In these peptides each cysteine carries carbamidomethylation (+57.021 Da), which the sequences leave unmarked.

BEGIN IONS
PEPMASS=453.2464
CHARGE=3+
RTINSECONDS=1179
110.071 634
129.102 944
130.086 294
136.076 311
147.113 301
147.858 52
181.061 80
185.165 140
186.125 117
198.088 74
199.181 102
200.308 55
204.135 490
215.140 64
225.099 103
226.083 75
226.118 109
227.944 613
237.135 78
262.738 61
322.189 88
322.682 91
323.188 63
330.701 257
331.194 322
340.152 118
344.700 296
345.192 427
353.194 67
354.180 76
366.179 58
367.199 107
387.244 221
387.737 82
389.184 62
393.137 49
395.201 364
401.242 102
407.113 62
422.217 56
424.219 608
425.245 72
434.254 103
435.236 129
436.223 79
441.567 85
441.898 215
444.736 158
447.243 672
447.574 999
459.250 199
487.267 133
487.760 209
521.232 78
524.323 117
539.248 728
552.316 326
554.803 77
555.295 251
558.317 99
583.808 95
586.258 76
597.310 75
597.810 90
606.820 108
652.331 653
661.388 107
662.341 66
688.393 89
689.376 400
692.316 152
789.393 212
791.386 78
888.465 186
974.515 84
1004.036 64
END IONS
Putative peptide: QNKVVHIN(deam)GYGK
How sure: almost certain
PTMs: deamidation on N8; Mass error: +1.7 ppm; Matched intensity: 70%; Bonds covered: 9 of 11; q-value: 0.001; From protein: Dihydrolipoyl dehydrogenase (DLD, G5C2C6); Residues: 144-155; Taxon: Heterocephalus glaber; Precursor neutral mass: 1356.717 Da; Order not shown by the fragments: Q1-N2, K3-V4
Annotation: immonium H = 110.071; y1-H2O = 129.102; y1-NH3 = 130.086; immonium Y = 136.076; y1 = 147.113; y2-H2O = 186.125; y2 = 204.135; b2-H2O = 225.099; b2-NH3 = 226.083; internal VH = 237.135; b6-H2O(2+) = 344.700; b6-NH3(2+) = 345.192; b3-H2O = 353.194; b3-NH3 = 354.180; internal HIN(deam) = 366.179; y3 = 367.199; y7(2+) = 395.201; b7-H2O(2+) = 401.242; y4 = 424.219; y8-NH3(2+) = 436.223; y8(2+) = 444.736; prec-H2O(3+) = 447.243; prec-NH3(3+) = 447.574; b8-NH3(2+) = 459.250; b9-H2O(2+) = 487.267; b9-NH3(2+) = 487.760; y5 = 539.248; b5-NH3 = 552.316; y10(2+) = 558.317; b11-H2O(2+) = 597.310; b11-NH3(2+) = 597.810; y11-NH3(2+) = 606.820; y6 = 652.331; b6-H2O = 688.393; b6-NH3 = 689.376; y7 = 789.393; y8 = 888.465; b9-NH3 = 974.515

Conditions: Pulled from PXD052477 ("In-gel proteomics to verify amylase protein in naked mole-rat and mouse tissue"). The study's record names Mus musculus and Heterocephalus glaber. The sample: extract: in-gel tryptic digest. Protease for the digest: trypsin. Mass spectrometer Orbitrap Exploris 480, fragmentation HCD.